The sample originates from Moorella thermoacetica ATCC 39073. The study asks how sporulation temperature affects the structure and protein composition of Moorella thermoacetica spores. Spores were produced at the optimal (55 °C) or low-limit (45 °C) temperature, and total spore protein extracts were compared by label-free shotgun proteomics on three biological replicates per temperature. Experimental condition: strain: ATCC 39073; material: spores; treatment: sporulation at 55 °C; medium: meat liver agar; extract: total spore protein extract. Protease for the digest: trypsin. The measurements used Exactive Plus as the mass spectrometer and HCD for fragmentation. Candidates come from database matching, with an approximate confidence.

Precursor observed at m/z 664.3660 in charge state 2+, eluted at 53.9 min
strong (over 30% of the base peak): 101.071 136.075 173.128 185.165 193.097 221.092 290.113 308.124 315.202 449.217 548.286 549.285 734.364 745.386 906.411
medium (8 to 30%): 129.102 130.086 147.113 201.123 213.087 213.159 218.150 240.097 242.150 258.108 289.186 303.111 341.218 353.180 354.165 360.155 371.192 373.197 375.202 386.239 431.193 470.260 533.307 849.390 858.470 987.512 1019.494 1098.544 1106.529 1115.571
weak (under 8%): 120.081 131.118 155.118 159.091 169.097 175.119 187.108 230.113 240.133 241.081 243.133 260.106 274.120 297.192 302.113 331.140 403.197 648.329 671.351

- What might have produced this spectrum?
  #1 VLQELPDFAPAK [99%]

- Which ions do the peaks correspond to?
  101.071 -> imm(Q); 120.081 -> imm(F); 129.102 -> y1-H2O; 130.086 -> y1-NH3; 147.113 -> y1; 185.165 -> a2; 201.123 -> y2-NH3; 213.159 -> b2; 218.150 -> y2; 240.133 -> int(APA); 297.192 -> y3-H2O; 315.202 -> y3; 341.218 -> b3; 353.180 -> int(LQE-H2O); 360.155 -> int(PDF); 371.192 -> int(LQE); 373.197 -> y7++; 386.239 -> y4; 431.193 -> int(PDFA); 470.260 -> b4; 533.307 -> y5; 549.285 -> y10-H2O++; 648.329 -> y6; 745.386 -> y7; 858.470 -> y8; 987.512 -> y9; 1098.544 -> y10-NH3; 1115.571 -> y10